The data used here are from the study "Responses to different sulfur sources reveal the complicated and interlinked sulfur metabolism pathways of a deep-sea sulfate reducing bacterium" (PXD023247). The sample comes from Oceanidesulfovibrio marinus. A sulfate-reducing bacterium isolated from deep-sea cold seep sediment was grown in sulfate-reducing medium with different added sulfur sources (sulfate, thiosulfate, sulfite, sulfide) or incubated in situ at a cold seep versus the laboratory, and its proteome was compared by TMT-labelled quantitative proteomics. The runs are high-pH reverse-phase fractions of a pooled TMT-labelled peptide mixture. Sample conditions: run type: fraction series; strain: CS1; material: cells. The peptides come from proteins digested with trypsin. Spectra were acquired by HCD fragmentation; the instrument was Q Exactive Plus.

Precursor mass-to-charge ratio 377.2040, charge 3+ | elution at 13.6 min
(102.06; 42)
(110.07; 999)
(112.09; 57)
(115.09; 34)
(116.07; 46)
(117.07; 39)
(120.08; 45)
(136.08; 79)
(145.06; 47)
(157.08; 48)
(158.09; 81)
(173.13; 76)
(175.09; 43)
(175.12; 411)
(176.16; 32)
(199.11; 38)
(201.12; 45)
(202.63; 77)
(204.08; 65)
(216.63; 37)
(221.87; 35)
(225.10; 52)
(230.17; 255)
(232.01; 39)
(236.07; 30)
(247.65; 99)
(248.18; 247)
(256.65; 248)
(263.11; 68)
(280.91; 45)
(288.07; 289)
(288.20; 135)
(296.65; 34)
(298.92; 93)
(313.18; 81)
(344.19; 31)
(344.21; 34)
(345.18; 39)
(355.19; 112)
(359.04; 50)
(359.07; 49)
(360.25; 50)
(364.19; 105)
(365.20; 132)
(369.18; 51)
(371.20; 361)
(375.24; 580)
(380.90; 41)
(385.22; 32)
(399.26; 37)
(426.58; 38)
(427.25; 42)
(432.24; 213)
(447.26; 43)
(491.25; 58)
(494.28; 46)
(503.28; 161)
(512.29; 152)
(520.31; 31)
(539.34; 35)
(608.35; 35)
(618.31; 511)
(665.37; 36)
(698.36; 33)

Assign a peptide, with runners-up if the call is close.
#1 (+229.16)-W(+15.99)ADHSLR | 90%

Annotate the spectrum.
175.12 → y1 +R
288.20 → y2 +L
375.24 → y3 +S
512.29 → y4 +H
256.65 → y4²⁺
698.36 → y6 +AD
432.24 → b1 +(+229.16)-W(+15.99)
503.28 → b2 +A
618.31 → b3 +D
158.09 → y1-NH3
494.28 → y4-H2O
247.65 → y4-H2O²⁺
369.18 → b4-H2O²⁺
371.20 → precursor-H2O³⁺
173.13 → SL-CO internal
201.12 → SL internal
225.10 → HS internal
110.07 → Imm-H
112.09 → Imm-R-NH3
230.17 → cleaved tag

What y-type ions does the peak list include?
y1, y2, y3, y4 and y6.

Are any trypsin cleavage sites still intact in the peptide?
None were missed.

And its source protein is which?
Uncharacterized protein (DQK91_06875, A0A6P1ZLS8), residues 195 to 201.

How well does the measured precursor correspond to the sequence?
The mass error is +2.0 ppm, as the calculated m/z is 377.2032.